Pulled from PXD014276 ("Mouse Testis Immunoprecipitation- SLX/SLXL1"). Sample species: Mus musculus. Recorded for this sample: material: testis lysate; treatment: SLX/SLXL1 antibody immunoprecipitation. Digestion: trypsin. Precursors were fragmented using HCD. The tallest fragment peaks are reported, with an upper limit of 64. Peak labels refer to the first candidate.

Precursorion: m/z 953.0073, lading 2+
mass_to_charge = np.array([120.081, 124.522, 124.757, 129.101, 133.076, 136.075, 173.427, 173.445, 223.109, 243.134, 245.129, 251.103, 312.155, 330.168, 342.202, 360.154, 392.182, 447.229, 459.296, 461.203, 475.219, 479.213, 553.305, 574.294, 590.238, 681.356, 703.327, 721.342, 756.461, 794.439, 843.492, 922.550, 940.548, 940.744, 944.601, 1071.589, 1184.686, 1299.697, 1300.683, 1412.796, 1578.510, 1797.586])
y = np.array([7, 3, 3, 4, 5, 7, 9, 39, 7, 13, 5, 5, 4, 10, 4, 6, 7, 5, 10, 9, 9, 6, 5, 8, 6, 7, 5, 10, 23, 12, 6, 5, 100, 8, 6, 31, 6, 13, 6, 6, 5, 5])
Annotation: 940.548 [y9], 1071.589 [y10], 756.461 [y7], 1299.697 [y12], 243.134 [b2], 330.168 [b3], 459.296 [y4], 721.342 [b6], 475.219 [b4-H2O], 223.109 [internal SY-CO], 392.182 [internal YLD], 136.075 [Imm-Y], 1184.686 [y11], 843.492 [y8], 1412.796 [y13], 479.213 [internal SYLD], 251.103 [internal SY], 703.327 [b6-H2O], 922.550 [y9-H2O], 342.202 [internal LDL], 312.155 [b3-H2O], 129.101 [y1-H2O]
Match: LESYLDLMPSPSLAQLK
Match probability: 0.99
Backbone bonds with an ion: 10 of 16
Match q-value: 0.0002
Protein match: HAUS augmin-like complex subunit 1 (Haus1, Q8BHX1)
Protein positions: 238-254
Taxon: Mus musculus
Precursor neutral mass: 1904.000 Da
Order not shown by the fragments: L1-E2, P11-L13, A14-K17